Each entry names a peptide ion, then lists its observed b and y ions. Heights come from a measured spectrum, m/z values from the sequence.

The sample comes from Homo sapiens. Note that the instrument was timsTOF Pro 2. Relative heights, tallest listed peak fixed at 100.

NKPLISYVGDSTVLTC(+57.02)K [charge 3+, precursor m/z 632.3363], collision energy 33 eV
<307.143, 74> (y2)
<408.191, 20> (y3)
<453.282, 68> (b4)
<521.275, 62> (y4)
<566.366, 44> (b5)
<620.344, 17> (y5)
<653.398, 66> (b6)
<721.391, 5> (y6)
<816.461, 75> (b7)
<915.530, 14> (b8)
<923.450, 24> (y8)
<972.551, 53> (b9)
<980.472, 100> (y9)
<1079.540, 5> (y10)
<1242.604, 27> (y11)
<1442.720, 41> (y13)

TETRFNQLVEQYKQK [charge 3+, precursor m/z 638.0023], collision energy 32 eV
<275.171, 24> (y2)
<283.668, 11> (y4++)
<375.182, 28> (b6++)
<403.266, 29> (y3)
<439.212, 56> (b7++)
<461.753, 24> (y7++)
<488.246, 21> (b4)
<495.754, 46> (b8++)
<518.295, 25> (y8++)
<545.288, 25> (b9++)
<566.330, 38> (y4)
<582.325, 31> (y9++)
<609.809, 24> (b10++)
<639.346, 35> (y10++)
<694.388, 24> (y5)
<749.358, 13> (b6)
<790.931, 26> (y12++)
<823.431, 85> (y6)
<841.455, 21> (y13++)
<877.416, 100> (b7)
<883.447, 23> (b14++)
<905.976, 28> (y14++)
<922.499, 26> (y7)
<990.500, 25> (b8)
<1035.583, 10> (y8)
<1089.569, 12> (b9)
<1218.611, 12> (b10)
<1346.670, 23> (b11)
<1509.733, 2> (b12)

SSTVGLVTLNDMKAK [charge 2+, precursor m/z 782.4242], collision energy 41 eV
<346.245, 5> (y3)
<375.187, 31> (b4)
<432.209, 48> (b5)
<477.285, 58> (y4)
<545.293, 24> (b6)
<592.312, 58> (y5)
<644.361, 38> (b7)
<706.355, 40> (y6)
<819.439, 67> (y7)
<920.487, 100> (y8)
<972.536, 24> (b10)
<1019.555, 35> (y9)
<1087.563, 33> (b11)
<1132.639, 29> (y10)
<1189.661, 44> (y11)
<1288.729, 23> (y12)
<1417.736, 20> (b14)

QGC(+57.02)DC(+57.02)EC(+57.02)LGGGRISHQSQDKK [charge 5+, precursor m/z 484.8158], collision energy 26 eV
<275.208, 100> (y2)
<621.176, 43> (b5)
<670.855, 39> (y12++)
<699.366, 75> (y13++)
<733.384, 43> (y6)
<755.908, 76> (y14++)

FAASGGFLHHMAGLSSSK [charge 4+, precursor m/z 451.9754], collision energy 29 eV
<290.150, 55> (b3)
<321.177, 48> (y3)
<408.209, 70> (y4)
<521.293, 56> (y5)
<527.759, 88> (y10++)
<578.314, 82> (y6)
<578.771, 100> (b11++)
<649.352, 56> (y7)
<714.856, 44> (y14++)
<758.372, 68> (y15++)
<780.392, 66> (y8)
<888.436, 48> (b9)
<917.451, 36> (y9)
<1054.510, 39> (y10)

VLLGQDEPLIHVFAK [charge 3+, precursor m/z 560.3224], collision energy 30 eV
<213.160, 26> (b2)
<301.176, 20> (y5++)
<326.244, 18> (b3)
<365.218, 26> (y3)
<414.261, 22> (y7++)
<462.787, 38> (y8++)
<464.287, 34> (y4)
<511.324, 21> (b5)
<527.308, 22> (y9++)
<584.822, 16> (y10++)
<601.346, 52> (y5)
<608.340, 17> (b11++)
<626.351, 23> (b6)
<648.851, 62> (y11++)
<677.362, 63> (y12++)
<714.430, 15> (y6)
<733.904, 32> (y13++)
<755.393, 20> (b7)
<766.927, 26> (b14++)
<790.446, 21> (y14++)
<827.514, 12> (y7)
<852.446, 4> (b8)
<924.567, 100> (y8)
<965.530, 3> (b9)
<1053.609, 21> (y9)
<1168.636, 16> (y10)
<1215.673, 9> (b11)
<1353.716, 9> (y12)

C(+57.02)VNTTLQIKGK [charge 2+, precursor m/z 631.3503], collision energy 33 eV
<260.106, 92> (b2)
<332.229, 50> (y3)
<374.149, 58> (b3)
<445.313, 56> (y4)
<475.197, 52> (b4)
<573.372, 41> (y5)
<576.245, 72> (b5)
<686.456, 55> (y6)
<689.329, 46> (b6)
<787.504, 42> (y7)
<817.387, 77> (b7)
<888.551, 42> (y8)
<930.471, 57> (b8)
<1002.594, 100> (y9)
<1101.663, 18> (y10)

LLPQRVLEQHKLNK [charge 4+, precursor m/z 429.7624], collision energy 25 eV
<261.156, 66> (y2)
<374.240, 27> (y3)
<502.335, 54> (y4)
<505.293, 100> (y8++)
<607.854, 80> (b10++)
<639.394, 73> (y5)
<696.907, 69> (y11++)
<745.434, 73> (y12++)
<767.452, 73> (y6)
<896.495, 41> (y7)

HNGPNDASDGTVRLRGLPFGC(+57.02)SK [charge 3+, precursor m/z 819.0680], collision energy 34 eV
<252.109, 77> (b2)
<774.427, 100> (y14++)
<795.890, 67> (b15++)
<865.424, 40> (y8)
<908.349, 30> (b9)
<910.975, 93> (y17++)
<968.489, 12> (y18++)
<1074.037, 67> (y20++)
<1102.547, 25> (y21++)
<1159.569, 76> (y22++)

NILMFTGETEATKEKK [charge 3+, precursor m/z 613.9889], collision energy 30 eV
<228.134, 46> (b2)
<341.218, 77> (b3)
<404.250, 17> (y3)
<417.240, 5> (y7++)
<472.259, 51> (b4)
<532.345, 31> (y4)
<560.796, 51> (y10++)
<611.320, 58> (y11++)
<619.327, 28> (b5)
<633.393, 26> (y5)
<684.854, 38> (y12++)
<750.374, 34> (y13++)
<806.916, 100> (y14++)
<833.473, 28> (y7)
<863.458, 34> (y15++)
<934.520, 22> (y8)
<1063.563, 24> (y9)
<1120.584, 28> (y10)
<1221.632, 31> (y11)

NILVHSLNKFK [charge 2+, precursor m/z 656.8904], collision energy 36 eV
<228.134, 60> (b2)
<341.218, 63> (b3)
<422.276, 100> (y3)
<440.287, 66> (b4)
<536.319, 53> (y4)
<577.346, 75> (b5)
<649.403, 46> (y5)
<664.378, 65> (b6)
<736.435, 34> (y6)
<873.494, 75> (y7)
<891.505, 15> (b8)
<972.562, 37> (y8)
<1019.600, 38> (b9)
<1085.647, 35> (y9)
<1166.668, 38> (b10)

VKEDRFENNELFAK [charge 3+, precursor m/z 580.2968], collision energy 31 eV
<357.213, 14> (b3)
<365.218, 16> (y3)
<472.240, 18> (b4)
<478.302, 31> (y4)
<556.275, 31> (y9++)
<566.773, 24> (b9++)
<607.345, 7> (y5)
<628.341, 16> (b5)
<631.294, 5> (b10++)
<634.325, 14> (y10++)
<687.836, 15> (b11++)
<691.839, 42> (y11++)
<721.388, 17> (y6)
<756.360, 100> (y12++)
<761.370, 14> (b12++)
<796.889, 15> (b13++)
<820.407, 77> (y13++)
<835.431, 11> (y7)
<904.452, 4> (b7)
<964.473, 4> (y8)
<1018.495, 10> (b8)
<1111.542, 15> (y9)
<1132.538, 18> (b9)
<1261.581, 17> (b10)
<1267.643, 4> (y10)
<1382.670, 18> (y11)

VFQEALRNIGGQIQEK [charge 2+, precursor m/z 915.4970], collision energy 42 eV
<276.155, 44> (y2)
<645.357, 55> (y5)
<688.366, 7> (b6)
<759.400, 44> (y7)
<872.484, 53> (y8)
<958.510, 72> (b8)
<986.527, 40> (y9)
<1071.595, 56> (b9)
<1313.696, 39> (b12)
<1426.780, 100> (b13)
<1554.839, 27> (b14)

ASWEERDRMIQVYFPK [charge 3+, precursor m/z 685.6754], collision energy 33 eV
<244.166, 57> (y2)
<474.198, 59> (b4)
<513.278, 45> (y8++)
<554.297, 38> (y4)
<591.329, 80> (y9++)
<701.830, 50> (b11++)
<726.893, 36> (y11++)
<751.364, 55> (b12++)
<832.896, 100> (b13++)
<874.369, 14> (b7)
<906.430, 48> (b14++)